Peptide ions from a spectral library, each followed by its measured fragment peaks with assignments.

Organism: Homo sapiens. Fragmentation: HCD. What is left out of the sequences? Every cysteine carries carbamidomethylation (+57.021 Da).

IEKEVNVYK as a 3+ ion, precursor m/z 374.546
m/z 110.072, Int. 0.210
m/z 120.082, Int. 0.236
m/z 124.735, Int. 0.035
m/z 129.103, Int. 1.000 [y1-H2O]
m/z 129.111, Int. 0.053
m/z 130.088, Int. 0.298 [y1-NH3]
m/z 136.077, Int. 0.288 [imm Y]
m/z 147.114, Int. 0.297 [y1]
m/z 168.352, Int. 0.052
m/z 175.120, Int. 0.070
m/z 197.130, Int. 0.083
m/z 213.586, Int. 0.047
m/z 214.120, Int. 0.053
m/z 214.147, Int. 0.046
m/z 214.859, Int. 0.047
m/z 215.140, Int. 0.130 [a2]
m/z 236.538, Int. 0.059
m/z 240.136, Int. 0.346
m/z 257.140, Int. 0.056
m/z 258.148, Int. 0.057
m/z 270.980, Int. 0.053
m/z 285.135, Int. 0.079
m/z 286.011, Int. 0.062
m/z 286.179, Int. 0.059
m/z 287.009, Int. 0.300
m/z 287.910, Int. 0.056
m/z 289.007, Int. 0.107
m/z 310.178, Int. 0.629 [y2]
m/z 342.284, Int. 0.064
m/z 343.168, Int. 0.093
m/z 356.072, Int. 0.367
m/z 357.070, Int. 0.334
m/z 358.070, Int. 0.953
m/z 359.069, Int. 0.294
m/z 387.193, Int. 0.088 [internal-EKE]
m/z 409.247, Int. 0.124 [y3]
m/z 440.251, Int. 0.322 [y7^2]
m/z 451.904, Int. 0.138
m/z 459.258, Int. 0.068
m/z 487.260, Int. 0.075
m/z 495.772, Int. 0.411 [y8-H2O^2]
m/z 504.789, Int. 0.061
m/z 505.274, Int. 0.074
m/z 523.292, Int. 0.287 [y4]
m/z 622.361, Int. 0.097 [y5]
m/z 751.402, Int. 0.447 [y6]
Confidence: 0.99

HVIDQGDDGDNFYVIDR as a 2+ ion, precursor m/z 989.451
m/z 110.065, Int. 0.022
m/z 110.071, Int. 0.323 [imm H]
m/z 120.081, Int. 0.029 [imm F]
m/z 120.153, Int. 0.016
m/z 136.075, Int. 0.027 [imm Y]
m/z 145.718, Int. 0.017
m/z 147.630, Int. 0.016
m/z 164.117, Int. 0.165
m/z 175.119, Int. 0.236 [y1]
m/z 192.112, Int. 0.024
m/z 193.750, Int. 0.020
m/z 201.714, Int. 0.020
m/z 209.121, Int. 0.036
m/z 209.139, Int. 0.863 [a2]
m/z 237.134, Int. 1.000 [b2]
m/z 244.090, Int. 0.028
m/z 265.998, Int. 0.024
m/z 290.145, Int. 0.091 [y2]
m/z 293.156, Int. 0.024
m/z 332.207, Int. 0.454 [b3-H2O]
m/z 350.218, Int. 0.203 [b3]
m/z 403.227, Int. 0.127 [y3]
m/z 440.151, Int. 0.027
m/z 465.245, Int. 0.313 [b4]
m/z 502.298, Int. 0.132 [y4]
m/z 534.251, Int. 0.035
m/z 593.302, Int. 0.144 [b5]
m/z 650.325, Int. 0.053 [b6]
m/z 665.362, Int. 0.058 [y5]
m/z 709.152, Int. 0.039
m/z 739.218, Int. 0.034
m/z 765.352, Int. 0.091 [b7]
m/z 777.426, Int. 0.029
m/z 812.428, Int. 0.040 [y6]
m/z 835.433, Int. 0.108
m/z 880.374, Int. 0.105 [b8]
m/z 890.511, Int. 0.035
m/z 926.476, Int. 0.257 [y7]
m/z 942.475, Int. 0.032
m/z 957.478, Int. 0.265
m/z 971.462, Int. 0.039
m/z 980.437, Int. 0.062 [p-H2O^2]
m/z 980.942, Int. 0.203 [p-NH3^2]
m/z 1093.263, Int. 0.033
m/z 1098.517, Int. 0.286 [y9]
m/z 1166.482, Int. 0.037 [b11]
m/z 1213.547, Int. 0.152 [y10]
m/z 1214.533, Int. 0.045
m/z 1259.452, Int. 0.032
m/z 1385.592, Int. 0.271 [y12]
m/z 1476.610, Int. 0.046 [b13]
m/z 1496.622, Int. 0.119 [y13-NH3]
m/z 1513.655, Int. 0.140 [y13]
m/z 1514.635, Int. 0.114
m/z 1628.682, Int. 0.260 [y14]
m/z 1741.767, Int. 0.548 [y15]
m/z 1840.846, Int. 0.054 [y16]
Confidence: 0.99

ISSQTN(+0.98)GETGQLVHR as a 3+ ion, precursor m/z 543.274
m/z 173.129, Int. 0.236 [a2]
m/z 175.120, Int. 0.086 [y1]
m/z 183.113, Int. 0.031 [b2-H2O]
m/z 201.124, Int. 0.385 [b2]
m/z 216.099, Int. 0.116 [internal-SQ]
m/z 270.145, Int. 0.064 [b3-H2O]
m/z 281.623, Int. 0.032
m/z 312.179, Int. 0.113 [y2]
m/z 317.143, Int. 0.048
m/z 405.735, Int. 0.054 [y7^2]
m/z 411.248, Int. 0.097 [y3]
m/z 418.172, Int. 0.029
m/z 464.562, Int. 0.057
m/z 464.894, Int. 0.112
m/z 470.565, Int. 0.460
m/z 470.899, Int. 0.707
m/z 476.569, Int. 0.087 [y13^3]
m/z 478.273, Int. 0.050
m/z 493.218, Int. 0.034
m/z 493.905, Int. 0.044
m/z 498.767, Int. 0.078 [y9^2]
m/z 499.910, Int. 0.037
m/z 505.580, Int. 0.033 [y14^3]
m/z 505.915, Int. 0.036 [y14^3 isotope]
m/z 524.331, Int. 0.073 [y4]
m/z 525.599, Int. 0.032
m/z 531.268, Int. 0.088
m/z 531.602, Int. 0.097
m/z 535.265, Int. 0.029
m/z 537.271, Int. 0.132 [p-H2O^3]
m/z 537.605, Int. 0.186 [p-NH3^3]
m/z 556.280, Int. 0.229 [y10^2]
m/z 562.240, Int. 0.031
m/z 580.250, Int. 0.056
m/z 593.304, Int. 0.033
m/z 597.800, Int. 0.047 [y11-H2O^2]
m/z 606.804, Int. 0.463 [y11^2]
m/z 651.289, Int. 0.029
m/z 661.827, Int. 0.036 [y12-H2O^2]
m/z 662.325, Int. 0.153 [y12-NH3^2]
m/z 670.831, Int. 0.096 [y12^2]
m/z 688.325, Int. 0.039
m/z 696.837, Int. 0.036
m/z 705.346, Int. 0.089 [y13-H2O^2]
m/z 705.842, Int. 0.142 [y13-NH3^2]
m/z 707.348, Int. 0.099
m/z 709.409, Int. 0.054 [y6]
m/z 714.350, Int. 0.908 [y13^2]
m/z 714.851, Int. 0.972 [y13^2 isotope]
m/z 739.855, Int. 0.064
m/z 740.356, Int. 0.080
m/z 748.866, Int. 0.103 [y14-H2O^2]
m/z 749.362, Int. 0.159 [y14-H2O^2 isotope]
m/z 757.866, Int. 0.801 [y14^2]
m/z 758.367, Int. 1.000 [y14^2 isotope]
m/z 763.358, Int. 0.044
m/z 766.312, Int. 0.040
m/z 810.460, Int. 0.060 [y7]
m/z 835.336, Int. 0.036
m/z 865.416, Int. 0.036
m/z 980.446, Int. 0.054
m/z 996.531, Int. 0.050 [y9]
m/z 1111.561, Int. 0.069 [y10]
m/z 1212.591, Int. 0.062 [y11]
Confidence: 0.99